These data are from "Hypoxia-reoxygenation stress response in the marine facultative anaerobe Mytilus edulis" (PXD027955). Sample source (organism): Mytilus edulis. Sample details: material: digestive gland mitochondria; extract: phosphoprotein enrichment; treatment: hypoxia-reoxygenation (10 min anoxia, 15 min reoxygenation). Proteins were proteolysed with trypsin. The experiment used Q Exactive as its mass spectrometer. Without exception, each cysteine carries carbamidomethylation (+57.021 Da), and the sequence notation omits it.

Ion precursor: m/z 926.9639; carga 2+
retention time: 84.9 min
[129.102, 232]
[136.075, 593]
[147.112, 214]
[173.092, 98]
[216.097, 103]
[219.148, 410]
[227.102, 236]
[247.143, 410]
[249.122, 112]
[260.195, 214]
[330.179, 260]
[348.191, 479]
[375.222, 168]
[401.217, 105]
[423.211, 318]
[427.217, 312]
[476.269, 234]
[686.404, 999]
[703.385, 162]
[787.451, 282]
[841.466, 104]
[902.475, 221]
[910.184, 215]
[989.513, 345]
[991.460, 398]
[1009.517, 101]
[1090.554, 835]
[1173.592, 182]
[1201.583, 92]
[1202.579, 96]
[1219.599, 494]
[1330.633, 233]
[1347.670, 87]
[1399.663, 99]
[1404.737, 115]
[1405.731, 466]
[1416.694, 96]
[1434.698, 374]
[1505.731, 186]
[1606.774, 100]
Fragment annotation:
129.102 y_1-H2O
147.112 y_1
173.092 int TA
216.097 int SQ
219.148 a_2
247.143 b_2
249.122 int FT
260.195 y_2
330.179 b_3-H2O
348.191 b_3
375.222 y_3
401.217 b_4-H2O
427.217 int DTPL
476.269 y_4
686.404 y_6
787.451 y_7
902.475 y_8
989.513 y_9
1090.554 y_10
1201.583 y_11-H2O
1202.579 y_11-NH3
1219.599 y_11
1330.633 y_12-NH3
1347.670 y_12
1416.694 y_13-H2O
1434.698 y_13
1505.731 y_14
1606.774 y_15
Assignment: VFTASQETSDTPLTDLK
Certainty: high, 99%
Elemental formula: C80H129N19O31; Precursor mass error: +1.6 ppm; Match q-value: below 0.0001; From protein: SIAE (MEDL_35696, A0A8S3SU68); Residues: 135-151; Taxon: Mytilus edulis; Precursor neutral mass: 1851.913 Da; Stretches of unproven order: V1-F2, P12-L13